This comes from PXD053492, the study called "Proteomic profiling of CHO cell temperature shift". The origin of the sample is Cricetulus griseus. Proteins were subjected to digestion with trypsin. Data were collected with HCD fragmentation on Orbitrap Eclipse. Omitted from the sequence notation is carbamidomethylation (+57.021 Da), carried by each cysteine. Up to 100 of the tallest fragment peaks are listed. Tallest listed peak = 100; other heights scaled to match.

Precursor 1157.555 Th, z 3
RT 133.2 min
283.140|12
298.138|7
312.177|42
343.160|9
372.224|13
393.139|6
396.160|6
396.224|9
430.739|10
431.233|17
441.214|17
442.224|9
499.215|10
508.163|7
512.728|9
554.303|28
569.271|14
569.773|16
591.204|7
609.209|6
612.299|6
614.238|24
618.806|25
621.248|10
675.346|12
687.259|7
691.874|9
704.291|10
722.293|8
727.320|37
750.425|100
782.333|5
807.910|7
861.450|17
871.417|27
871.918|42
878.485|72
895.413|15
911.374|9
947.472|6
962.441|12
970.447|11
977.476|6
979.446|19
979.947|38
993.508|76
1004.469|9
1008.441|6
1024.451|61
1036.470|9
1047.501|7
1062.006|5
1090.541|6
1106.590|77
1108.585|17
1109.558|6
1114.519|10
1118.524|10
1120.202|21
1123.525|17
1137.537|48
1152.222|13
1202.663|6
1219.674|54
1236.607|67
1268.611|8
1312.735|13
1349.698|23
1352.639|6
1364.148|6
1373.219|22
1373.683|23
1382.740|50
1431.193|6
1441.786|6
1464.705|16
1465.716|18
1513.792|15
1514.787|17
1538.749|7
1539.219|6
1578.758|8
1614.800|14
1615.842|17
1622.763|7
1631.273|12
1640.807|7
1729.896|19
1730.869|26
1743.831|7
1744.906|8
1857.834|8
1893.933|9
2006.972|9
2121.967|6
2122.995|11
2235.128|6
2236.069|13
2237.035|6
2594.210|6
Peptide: IPGQTDDPAELVLDNYDTMYLLDQPVLEHR
Posterior probability: 60%
Alternative assignments: PIGQTDDPAELVLDNYDTMYLLDQPVLEHR (35%)
Annotation (first sequence):
int. PGQ	283.140
int. PAE	298.138
y2	312.177
int. LDN	343.160
int. DNY	393.139
int. TMY	396.160
b4	396.224
y7-H2O^2	430.739
y7-NH3^2	431.233
y3	441.214
int. PGQTD	499.215
int. DNYD	508.163
y4	554.303
b6	612.299
int. PGQTDD	614.238
y11^2	691.874
b7	727.320
y6	750.425
y13^2	807.910
y7-NH3	861.450
y7	878.485
b9	895.413
y8	993.508
b10	1024.451
y9	1106.590
b11	1137.537
y10-NH3	1202.663
y10	1219.674
b12	1236.607
b13	1349.698
y11	1382.740
b14	1464.705
b14 isotope	1465.716
y12	1513.792
y12 isotope	1514.787
b15	1578.758
y16	2006.972
y17	2121.967